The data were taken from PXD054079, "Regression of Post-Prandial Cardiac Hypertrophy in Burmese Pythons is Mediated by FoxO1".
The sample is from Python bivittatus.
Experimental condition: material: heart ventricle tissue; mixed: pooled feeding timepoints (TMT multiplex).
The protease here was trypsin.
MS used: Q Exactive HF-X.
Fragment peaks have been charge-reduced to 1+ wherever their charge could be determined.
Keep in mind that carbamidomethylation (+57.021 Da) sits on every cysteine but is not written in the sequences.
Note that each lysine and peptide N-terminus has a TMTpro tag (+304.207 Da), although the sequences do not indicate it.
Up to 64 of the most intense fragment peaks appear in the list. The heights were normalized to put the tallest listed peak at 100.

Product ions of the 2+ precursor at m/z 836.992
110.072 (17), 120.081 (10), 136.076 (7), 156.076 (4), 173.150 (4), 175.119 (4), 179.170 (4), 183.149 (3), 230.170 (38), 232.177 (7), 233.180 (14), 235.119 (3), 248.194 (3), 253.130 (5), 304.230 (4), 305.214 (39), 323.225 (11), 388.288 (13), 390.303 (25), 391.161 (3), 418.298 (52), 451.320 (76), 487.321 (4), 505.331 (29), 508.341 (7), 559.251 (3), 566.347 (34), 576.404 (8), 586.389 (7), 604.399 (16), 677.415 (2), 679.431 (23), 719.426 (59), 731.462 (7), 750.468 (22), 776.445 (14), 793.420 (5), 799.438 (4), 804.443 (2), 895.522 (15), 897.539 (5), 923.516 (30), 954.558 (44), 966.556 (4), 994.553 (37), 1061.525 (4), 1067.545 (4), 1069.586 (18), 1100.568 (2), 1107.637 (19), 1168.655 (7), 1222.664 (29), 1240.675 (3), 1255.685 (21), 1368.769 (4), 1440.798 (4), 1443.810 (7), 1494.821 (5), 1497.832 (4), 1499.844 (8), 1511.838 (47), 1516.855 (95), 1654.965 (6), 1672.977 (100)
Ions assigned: 451.320 (y1) | 566.347 (y2) | 679.431 (y3) | 750.468 (y4) | 897.539 (y5) | 954.558 (y6) | 1069.586 (y7) | 1168.655 (y8) | 1255.685 (y9) | 418.298 (b1) | 505.331 (b2) | 604.399 (b3) | 719.426 (b4) | 776.445 (b5) | 923.516 (b6) | 994.553 (b7) | 1107.637 (b8) | 1222.664 (b9) | 487.321 (b2-H2O) | 586.389 (b3-H2O) | 390.303 (a1) | 576.404 (a3) | 895.522 (a6) | 966.556 (a7) | 1672.977 (p) | 391.161 (internal-DGFA) | 120.081 (immonium F) | 305.214 (tag ion)
Possible identities:
  LSVDGFAIDK (high)
Modified residues: only the fixed ones
Calculated mass: 1671.9693 Da
Matched intensity: 67%
Bond coverage: 9 of 9
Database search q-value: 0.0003
From protein: Aminopeptidase (NPEPPS, A0A9F2KV83)
Residues: 810-819
Species: Python bivittatus
Residues whose order the peaks leave open: none